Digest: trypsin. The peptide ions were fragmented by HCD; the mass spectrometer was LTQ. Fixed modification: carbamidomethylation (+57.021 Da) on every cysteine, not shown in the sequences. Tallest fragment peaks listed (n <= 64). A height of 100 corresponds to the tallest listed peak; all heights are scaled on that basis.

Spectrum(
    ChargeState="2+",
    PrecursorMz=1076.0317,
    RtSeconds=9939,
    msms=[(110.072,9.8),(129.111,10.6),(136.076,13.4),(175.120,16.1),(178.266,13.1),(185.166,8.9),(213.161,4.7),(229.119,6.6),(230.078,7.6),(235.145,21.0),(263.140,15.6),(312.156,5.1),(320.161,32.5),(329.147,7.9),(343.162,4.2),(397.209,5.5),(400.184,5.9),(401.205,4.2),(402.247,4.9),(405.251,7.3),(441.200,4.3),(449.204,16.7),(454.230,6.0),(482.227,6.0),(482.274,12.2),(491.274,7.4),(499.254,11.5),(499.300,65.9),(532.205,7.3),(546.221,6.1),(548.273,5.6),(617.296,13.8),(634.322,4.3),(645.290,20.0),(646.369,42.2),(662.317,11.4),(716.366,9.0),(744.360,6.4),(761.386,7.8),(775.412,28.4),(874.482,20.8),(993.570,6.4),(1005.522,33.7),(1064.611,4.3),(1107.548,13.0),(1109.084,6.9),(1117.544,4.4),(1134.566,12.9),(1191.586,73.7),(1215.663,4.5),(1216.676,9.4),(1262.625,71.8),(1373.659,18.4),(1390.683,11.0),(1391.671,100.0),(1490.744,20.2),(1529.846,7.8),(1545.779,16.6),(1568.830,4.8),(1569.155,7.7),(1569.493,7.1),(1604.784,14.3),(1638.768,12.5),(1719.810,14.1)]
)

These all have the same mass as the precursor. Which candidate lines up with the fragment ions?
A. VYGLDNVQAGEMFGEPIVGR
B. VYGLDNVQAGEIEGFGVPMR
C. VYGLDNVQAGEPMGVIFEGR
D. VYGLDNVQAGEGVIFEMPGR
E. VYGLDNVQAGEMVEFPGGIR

E. Match counts for b and y ions: 12 for A, 11 for B, 11 for C, 11 for D and 16 for E.

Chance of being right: 0.99
Fragment matches: 136.076 is Imm-Y | 175.120 is y1 | 229.119 is internal LD | 230.078 is internal DN | 235.145 is a2 | 263.140 is b2 | 320.161 is b3 | 329.147 is internal DNV | 343.162 is internal LDN | 400.184 is internal GLDN | 402.247 is y4 | 449.204 is internal YGLD | 482.274 is y5-NH3 | 499.300 is y5 | 548.273 is b5 | 634.322 is a6 | 645.290 is b6-NH3 | 646.369 is y6 | 662.317 is b6 | 744.360 is b7-NH3 | 761.386 is b7 | 775.412 is y7 | 874.482 is y8 | 1005.522 is y9 | 1117.544 is y10-NH3 | 1134.566 is y10 | 1191.586 is y11 | 1262.625 is y12 | 1373.659 is y13-NH3 | 1390.683 is y13